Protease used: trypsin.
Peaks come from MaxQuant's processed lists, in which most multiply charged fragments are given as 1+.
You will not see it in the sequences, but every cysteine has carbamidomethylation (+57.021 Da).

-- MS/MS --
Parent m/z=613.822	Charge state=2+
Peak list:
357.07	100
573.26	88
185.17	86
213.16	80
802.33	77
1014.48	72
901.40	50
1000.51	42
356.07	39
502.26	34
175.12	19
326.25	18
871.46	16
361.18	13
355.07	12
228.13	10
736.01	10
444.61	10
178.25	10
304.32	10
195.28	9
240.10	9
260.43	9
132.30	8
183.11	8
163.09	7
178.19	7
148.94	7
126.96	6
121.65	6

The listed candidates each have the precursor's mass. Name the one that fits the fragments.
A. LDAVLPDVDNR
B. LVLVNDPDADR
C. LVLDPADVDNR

Answer: B
The matched b and y ions number 1 for A, 8 for B and 5 for C.

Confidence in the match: secure
Fragment matches:
175.12  y1
185.17  a2
213.16  b2
326.25  b3
361.18  y3
573.26  y5
802.33  y7
901.40  y8
1014.48  y9